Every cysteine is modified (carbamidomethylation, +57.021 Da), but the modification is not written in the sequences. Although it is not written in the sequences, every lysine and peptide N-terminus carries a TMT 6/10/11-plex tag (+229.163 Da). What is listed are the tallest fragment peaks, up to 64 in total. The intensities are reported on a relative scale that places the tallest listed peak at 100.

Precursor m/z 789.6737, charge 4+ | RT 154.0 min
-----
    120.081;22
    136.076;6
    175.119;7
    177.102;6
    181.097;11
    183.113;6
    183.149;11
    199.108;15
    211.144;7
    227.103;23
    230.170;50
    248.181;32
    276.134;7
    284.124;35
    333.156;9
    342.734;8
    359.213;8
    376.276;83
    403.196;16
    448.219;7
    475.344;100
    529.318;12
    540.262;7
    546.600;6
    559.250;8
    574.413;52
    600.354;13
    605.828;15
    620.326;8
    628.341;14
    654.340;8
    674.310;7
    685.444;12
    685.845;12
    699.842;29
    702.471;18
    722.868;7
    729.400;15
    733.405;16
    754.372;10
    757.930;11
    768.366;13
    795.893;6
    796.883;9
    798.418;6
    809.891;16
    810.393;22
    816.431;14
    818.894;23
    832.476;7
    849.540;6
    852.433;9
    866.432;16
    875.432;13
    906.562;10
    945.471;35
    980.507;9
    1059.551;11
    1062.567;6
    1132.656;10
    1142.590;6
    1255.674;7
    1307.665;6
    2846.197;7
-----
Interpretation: EGLAESEPM[Oxidation]ICHTLPLPEGFQVVK, 90%
Modifications: oxidation on M9
Formula: C135[13C]8H229N31[15N]2O42S2
Monoisotopic mass: 3154.6448 Da
Matched intensity: 57%
Source protein: Transcriptional repressor CTCF (CTCF, P49711)
Position in protein: 145-168
Protein's organism: Homo sapiens
Observed mass: 3154.666 Da
Order not fixed by the main ion series: G2-L3, P8-L16, P17-E18
Assignments: 376.276 -> y1, 475.344 -> y2, 574.413 -> y3, 702.471 -> y4, 849.540 -> y5, 906.562 -> y6, 1132.656 -> y8, 359.213 -> b1, 529.318 -> b3, 600.354 -> b4, 729.400 -> b5, 816.431 -> b6, 945.471 -> b7, 685.444 -> y4-NH3, 798.418 -> b6-H2O, 183.149 -> LP-CO internal, 199.108 -> EP-CO internal, 211.144 -> LP internal, 227.103 -> EP internal, 276.134 -> FQ internal, 284.124 -> PEG internal, 333.156 -> GFQ internal, 559.250 -> PEGFQ internal, 120.081 -> Imm-F, 230.170 -> tag ion

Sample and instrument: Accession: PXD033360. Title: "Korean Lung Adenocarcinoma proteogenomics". The specimen is from Homo sapiens. Conditions of this sample: material: lung tissue; clinical group: never-smoker lung adenocarcinoma without EGFR or ALK alteration; extract: tryptic peptides, high-pH reversed-phase fraction, global proteome; fraction: 17. Cleavage enzyme: trypsin. Acquired on Q Exactive with HCD.